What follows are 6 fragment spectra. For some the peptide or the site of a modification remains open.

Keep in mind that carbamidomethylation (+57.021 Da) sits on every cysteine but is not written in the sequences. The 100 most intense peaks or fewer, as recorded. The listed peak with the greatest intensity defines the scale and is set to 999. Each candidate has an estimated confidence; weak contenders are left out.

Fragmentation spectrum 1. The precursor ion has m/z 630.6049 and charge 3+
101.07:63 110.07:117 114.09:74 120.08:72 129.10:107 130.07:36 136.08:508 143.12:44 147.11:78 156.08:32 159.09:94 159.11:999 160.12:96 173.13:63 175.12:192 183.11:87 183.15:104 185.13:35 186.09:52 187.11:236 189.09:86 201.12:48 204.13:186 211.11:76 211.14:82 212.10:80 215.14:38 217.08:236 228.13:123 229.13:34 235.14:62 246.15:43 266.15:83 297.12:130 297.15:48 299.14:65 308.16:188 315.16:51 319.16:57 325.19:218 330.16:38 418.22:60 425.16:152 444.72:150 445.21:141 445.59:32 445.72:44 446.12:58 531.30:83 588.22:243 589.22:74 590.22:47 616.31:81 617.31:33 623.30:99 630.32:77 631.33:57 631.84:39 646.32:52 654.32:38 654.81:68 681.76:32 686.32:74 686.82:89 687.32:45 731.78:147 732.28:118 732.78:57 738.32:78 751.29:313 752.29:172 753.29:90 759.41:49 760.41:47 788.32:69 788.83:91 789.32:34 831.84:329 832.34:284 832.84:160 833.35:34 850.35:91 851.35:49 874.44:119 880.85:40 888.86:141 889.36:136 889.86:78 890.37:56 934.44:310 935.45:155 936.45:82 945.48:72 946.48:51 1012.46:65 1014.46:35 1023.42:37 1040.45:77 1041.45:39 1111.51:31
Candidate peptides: no confident match

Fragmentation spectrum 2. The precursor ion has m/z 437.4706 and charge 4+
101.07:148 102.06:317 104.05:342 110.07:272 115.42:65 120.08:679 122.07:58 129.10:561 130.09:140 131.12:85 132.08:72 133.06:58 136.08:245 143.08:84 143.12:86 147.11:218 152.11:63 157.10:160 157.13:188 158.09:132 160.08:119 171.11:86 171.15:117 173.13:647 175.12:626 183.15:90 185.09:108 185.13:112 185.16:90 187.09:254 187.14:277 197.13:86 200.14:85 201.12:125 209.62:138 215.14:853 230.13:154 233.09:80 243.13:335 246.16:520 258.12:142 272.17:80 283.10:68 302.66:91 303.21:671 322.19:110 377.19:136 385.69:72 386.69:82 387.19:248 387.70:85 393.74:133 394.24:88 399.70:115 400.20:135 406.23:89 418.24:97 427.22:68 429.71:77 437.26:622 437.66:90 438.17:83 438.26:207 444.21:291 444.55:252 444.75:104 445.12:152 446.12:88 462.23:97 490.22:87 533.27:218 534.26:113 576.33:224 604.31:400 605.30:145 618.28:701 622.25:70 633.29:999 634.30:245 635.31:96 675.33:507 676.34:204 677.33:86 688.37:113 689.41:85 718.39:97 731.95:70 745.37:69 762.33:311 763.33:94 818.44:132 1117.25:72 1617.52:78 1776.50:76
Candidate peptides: not identified

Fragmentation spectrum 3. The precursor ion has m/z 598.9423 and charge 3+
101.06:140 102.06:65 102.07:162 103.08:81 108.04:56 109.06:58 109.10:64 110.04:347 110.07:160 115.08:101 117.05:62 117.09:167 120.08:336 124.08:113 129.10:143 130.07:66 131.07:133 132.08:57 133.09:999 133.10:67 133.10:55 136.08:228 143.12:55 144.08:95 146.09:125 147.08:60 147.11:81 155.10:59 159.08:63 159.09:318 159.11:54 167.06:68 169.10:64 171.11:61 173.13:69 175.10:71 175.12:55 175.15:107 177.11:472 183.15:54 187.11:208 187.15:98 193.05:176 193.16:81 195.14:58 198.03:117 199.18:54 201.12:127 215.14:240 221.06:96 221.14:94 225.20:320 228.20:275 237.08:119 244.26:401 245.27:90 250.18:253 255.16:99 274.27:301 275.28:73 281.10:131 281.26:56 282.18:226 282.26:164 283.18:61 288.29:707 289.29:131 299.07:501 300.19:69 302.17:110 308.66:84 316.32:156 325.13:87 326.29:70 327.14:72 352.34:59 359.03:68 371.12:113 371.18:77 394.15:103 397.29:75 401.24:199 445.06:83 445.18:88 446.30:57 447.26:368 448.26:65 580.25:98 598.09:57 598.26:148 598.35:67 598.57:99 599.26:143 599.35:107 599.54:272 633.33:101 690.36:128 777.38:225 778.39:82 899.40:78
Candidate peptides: none found

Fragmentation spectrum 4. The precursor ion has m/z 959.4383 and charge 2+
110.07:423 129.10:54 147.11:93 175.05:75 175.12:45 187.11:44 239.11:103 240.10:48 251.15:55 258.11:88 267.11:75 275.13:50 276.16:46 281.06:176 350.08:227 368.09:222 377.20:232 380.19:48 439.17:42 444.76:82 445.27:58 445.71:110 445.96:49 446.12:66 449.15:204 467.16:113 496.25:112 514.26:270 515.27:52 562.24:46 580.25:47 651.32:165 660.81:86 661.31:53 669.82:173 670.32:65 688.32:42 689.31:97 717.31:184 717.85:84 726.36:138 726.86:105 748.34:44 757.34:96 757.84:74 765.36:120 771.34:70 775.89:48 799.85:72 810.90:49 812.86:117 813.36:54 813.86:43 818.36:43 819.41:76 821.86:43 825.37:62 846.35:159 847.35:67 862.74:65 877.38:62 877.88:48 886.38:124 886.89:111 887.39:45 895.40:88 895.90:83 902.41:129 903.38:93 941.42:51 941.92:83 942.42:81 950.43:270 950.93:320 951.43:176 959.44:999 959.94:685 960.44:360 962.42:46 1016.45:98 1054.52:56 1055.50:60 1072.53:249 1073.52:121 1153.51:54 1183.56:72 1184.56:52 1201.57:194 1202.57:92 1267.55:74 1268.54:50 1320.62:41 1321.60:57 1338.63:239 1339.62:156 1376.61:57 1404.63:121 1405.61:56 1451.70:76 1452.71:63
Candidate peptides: unidentified

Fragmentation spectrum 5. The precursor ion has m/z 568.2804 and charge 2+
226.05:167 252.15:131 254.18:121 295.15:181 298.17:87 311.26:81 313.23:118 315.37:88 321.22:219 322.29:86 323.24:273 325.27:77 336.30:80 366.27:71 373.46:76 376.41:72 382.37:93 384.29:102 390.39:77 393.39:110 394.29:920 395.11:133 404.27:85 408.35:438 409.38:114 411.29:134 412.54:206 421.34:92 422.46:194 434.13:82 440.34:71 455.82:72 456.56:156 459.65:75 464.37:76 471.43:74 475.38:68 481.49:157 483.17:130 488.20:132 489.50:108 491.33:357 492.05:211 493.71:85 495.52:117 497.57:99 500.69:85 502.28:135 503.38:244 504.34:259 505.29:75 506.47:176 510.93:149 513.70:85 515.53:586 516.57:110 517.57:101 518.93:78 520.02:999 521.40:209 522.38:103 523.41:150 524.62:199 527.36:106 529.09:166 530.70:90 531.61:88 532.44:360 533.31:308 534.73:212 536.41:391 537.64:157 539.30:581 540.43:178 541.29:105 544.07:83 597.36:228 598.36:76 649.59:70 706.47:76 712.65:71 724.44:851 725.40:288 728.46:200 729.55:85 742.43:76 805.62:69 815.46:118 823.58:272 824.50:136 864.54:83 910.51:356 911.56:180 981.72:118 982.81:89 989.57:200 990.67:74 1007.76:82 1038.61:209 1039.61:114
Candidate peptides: unassigned

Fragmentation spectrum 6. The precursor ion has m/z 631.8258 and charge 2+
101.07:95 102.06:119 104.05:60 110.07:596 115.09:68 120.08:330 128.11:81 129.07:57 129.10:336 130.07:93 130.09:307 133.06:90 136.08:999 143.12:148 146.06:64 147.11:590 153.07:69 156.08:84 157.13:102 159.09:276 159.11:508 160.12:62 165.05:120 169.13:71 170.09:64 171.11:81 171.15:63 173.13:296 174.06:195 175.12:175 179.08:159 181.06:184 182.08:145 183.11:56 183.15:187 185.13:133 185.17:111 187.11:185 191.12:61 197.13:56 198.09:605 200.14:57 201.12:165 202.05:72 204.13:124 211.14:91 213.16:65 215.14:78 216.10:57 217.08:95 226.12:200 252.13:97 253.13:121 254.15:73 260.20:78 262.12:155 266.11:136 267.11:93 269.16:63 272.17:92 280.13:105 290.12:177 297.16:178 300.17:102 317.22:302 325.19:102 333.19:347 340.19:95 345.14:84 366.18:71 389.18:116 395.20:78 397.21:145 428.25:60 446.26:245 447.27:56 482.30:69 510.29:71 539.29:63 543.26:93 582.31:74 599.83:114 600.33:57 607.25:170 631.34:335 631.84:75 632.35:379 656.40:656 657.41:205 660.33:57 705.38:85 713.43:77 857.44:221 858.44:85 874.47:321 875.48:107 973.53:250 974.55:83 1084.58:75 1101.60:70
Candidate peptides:
1) DT(+79.97)FYLGILLK, tentative, 55%
2) DTFY(+79.97)LGILLK, tentative, 40%
Too few site-determining ions to place the modification firmly.
What each peak is, assuming the first:
120.08  imm(F)
129.10  y1-18
136.08  imm(Y)
147.11  y1
260.20  y2
269.16  a2
272.17  y5^2
297.16  b2
543.26  y5
607.25  b4
656.40  y6
657.41  y6 iso1

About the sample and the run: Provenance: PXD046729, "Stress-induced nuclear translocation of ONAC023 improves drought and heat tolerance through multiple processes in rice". The sample originates from Oryza sativa. The study asks how the rice NAC transcription factor ONAC023 is moved into the nucleus under drought and heat stress. Anti-FLAG immunoprecipitation followed by mass spectrometry was done on seedlings of a line overexpressing FLAG-tagged ONAC023 and on wild-type seedlings, after drought or heat stress, in two repeats, to find interacting proteins. The mass spectrometer was LTQ Orbitrap Velos. Fragments were measured at unit resolution, so match them within 0.5 m/z.